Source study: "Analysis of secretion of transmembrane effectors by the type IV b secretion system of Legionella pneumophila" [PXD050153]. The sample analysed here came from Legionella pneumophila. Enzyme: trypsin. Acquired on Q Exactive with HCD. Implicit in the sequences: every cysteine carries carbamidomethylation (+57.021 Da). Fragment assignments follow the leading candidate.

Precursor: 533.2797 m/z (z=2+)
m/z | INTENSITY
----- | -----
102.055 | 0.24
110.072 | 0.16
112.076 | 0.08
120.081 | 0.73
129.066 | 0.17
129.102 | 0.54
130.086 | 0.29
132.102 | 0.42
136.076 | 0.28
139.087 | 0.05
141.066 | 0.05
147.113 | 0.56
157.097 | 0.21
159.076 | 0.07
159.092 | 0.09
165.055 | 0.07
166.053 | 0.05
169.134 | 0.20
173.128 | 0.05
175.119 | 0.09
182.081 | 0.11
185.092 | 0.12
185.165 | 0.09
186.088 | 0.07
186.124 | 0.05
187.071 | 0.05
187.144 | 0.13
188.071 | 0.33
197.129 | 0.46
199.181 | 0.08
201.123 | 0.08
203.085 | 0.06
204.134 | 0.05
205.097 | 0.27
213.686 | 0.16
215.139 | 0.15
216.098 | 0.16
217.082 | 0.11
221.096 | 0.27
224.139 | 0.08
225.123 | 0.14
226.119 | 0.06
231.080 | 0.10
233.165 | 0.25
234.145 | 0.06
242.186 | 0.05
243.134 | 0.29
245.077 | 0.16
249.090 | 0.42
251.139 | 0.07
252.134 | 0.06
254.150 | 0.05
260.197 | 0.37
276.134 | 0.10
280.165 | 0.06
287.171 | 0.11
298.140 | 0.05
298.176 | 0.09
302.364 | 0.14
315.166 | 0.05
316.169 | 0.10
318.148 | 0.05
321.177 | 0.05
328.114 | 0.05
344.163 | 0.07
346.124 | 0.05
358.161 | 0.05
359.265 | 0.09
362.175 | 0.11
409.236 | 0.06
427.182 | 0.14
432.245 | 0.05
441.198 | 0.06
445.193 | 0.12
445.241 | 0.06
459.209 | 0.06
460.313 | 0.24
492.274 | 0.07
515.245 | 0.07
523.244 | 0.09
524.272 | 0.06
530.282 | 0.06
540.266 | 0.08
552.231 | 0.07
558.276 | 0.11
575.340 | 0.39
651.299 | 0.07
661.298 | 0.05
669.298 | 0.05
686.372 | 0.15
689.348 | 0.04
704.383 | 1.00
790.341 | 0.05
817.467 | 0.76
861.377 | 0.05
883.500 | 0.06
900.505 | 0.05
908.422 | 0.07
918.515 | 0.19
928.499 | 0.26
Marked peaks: 147.11: y(1) | 260.20: y(2) | 359.27: y(3) | 460.31: y(4) | 575.34: y(5) | 704.38: y(6) | 817.47: y(7) | 409.24: y(7)^2 | 918.52: y(8) | 249.09: b(2) | 362.18: b(3) | 129.10: y(1)-18 | 130.09: y(1)-17 | 242.19: y(2)-18 | 686.37: y(6)-18 | 900.51: y(8)-18 | 185.09: b(2)-64 | 231.08: b(2)-18 | 298.18: b(3)-64 | 344.16: b(3)-18 | 221.10: a(2) | 524.27: prec-18^2 | 328.11: EDT-18 internal | 346.12: EDT internal | 358.16: IED internal | 445.19: EDTV internal | 459.21: TIED internal | 102.06: immonium E
Ranking:
1. M[+15.9949]TIEDTVIK (99%)
Mods: oxidation on M1
Calculated mass: 1064.5424 Da
Precursor mass error: +2.3 ppm
Matched intensity: 43%
Bond coverage: 8 of 8
Precursor neutral mass: 1064.545 Da